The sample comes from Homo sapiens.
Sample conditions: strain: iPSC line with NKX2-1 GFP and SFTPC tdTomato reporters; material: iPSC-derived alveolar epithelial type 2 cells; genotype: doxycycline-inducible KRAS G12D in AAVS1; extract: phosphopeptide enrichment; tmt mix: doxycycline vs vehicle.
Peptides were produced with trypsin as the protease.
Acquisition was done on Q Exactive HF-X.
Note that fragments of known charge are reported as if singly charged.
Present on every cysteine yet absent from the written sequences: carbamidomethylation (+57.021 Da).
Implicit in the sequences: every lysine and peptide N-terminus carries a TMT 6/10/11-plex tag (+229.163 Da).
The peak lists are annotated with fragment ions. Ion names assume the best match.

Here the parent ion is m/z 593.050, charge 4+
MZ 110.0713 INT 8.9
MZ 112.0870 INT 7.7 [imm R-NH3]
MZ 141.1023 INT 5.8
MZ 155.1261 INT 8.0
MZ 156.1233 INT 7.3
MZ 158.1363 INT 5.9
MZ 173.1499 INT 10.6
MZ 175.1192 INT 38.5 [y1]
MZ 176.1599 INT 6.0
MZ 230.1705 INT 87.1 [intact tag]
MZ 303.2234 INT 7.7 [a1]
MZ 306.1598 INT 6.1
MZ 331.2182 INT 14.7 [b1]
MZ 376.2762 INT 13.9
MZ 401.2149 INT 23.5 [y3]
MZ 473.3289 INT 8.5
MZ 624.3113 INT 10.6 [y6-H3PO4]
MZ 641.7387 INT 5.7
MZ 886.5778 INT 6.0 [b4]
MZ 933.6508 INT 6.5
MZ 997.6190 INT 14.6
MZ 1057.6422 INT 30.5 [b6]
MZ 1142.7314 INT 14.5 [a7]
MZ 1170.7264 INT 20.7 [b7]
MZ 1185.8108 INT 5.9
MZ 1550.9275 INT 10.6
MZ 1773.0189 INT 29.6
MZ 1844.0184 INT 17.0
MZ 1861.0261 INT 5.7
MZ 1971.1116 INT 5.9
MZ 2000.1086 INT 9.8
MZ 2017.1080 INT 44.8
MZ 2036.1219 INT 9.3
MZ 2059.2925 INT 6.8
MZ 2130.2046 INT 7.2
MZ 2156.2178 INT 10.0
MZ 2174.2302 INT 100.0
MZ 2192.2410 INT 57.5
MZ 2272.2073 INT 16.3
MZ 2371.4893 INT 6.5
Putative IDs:
1) TPTKNGLPGS(+79.97)RPGS(+79.97)PER (confidence 0.90)
Theoretical neutral mass: 2368.1707 Da; Intensity explained: 37%; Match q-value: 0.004; Protein: Histone acetyltransferase KAT5 (KAT5, Q92993); Residues: 77-93; Taxon: Homo sapiens; Neutral mass: 2368.171 Da; Order not fixed by the main ion series: P2-K4, N5-G6, P8-S14, P15-E16